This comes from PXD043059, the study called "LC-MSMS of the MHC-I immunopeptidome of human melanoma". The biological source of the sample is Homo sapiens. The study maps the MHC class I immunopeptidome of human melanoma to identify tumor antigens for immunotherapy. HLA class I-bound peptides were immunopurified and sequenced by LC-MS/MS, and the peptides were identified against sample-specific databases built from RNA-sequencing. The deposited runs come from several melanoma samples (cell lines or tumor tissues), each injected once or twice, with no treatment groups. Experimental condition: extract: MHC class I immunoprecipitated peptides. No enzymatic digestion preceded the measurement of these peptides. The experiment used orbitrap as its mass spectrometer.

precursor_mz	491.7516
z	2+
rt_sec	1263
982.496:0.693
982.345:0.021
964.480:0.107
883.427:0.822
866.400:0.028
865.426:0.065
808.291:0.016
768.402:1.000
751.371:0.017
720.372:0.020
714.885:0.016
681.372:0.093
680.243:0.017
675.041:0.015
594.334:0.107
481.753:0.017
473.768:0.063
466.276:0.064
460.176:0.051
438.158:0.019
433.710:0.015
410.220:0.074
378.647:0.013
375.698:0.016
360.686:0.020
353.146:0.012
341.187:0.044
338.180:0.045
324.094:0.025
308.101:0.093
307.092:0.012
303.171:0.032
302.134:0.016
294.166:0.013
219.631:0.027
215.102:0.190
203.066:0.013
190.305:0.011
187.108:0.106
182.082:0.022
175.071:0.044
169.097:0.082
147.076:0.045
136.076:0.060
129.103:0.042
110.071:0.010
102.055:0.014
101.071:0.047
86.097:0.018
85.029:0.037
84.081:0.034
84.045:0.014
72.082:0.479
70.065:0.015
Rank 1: VDSSQKRY
Assignment confidence: secure
PTMs: none
Elemental formula: C41H67N13O15
Calculated monoisotopic mass: 981.4880 Da
Precursor mass error: +0.7 ppm
Explained intensity: 80%
Backbone bonds with an ion: 7 of 7
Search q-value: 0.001
Precursor neutral mass: 981.489 Da
Stretches of unproven order: none
Peak identities: 182.082 (y1) | 338.180 (y2) | 466.276 (y3) | 594.334 (y4) | 681.372 (y5) | 341.187 (y5++) | 768.402 (y6) | 883.427 (y7) | 215.102 (b2) | 302.134 (b3) | 751.371 (y6-NH3) | 375.698 (y6-H2O++) | 866.400 (y7-NH3) | 187.108 (a2) | 982.496 (precursor) | 147.076 (int SS-CO) | 175.071 (int SS) | 203.066 (int DS) | 72.082 (immonium V) | 84.045 (immonium Q-NH3) | 84.081 (immonium K-NH3) | 101.071 (immonium Q) | 136.076 (immonium Y)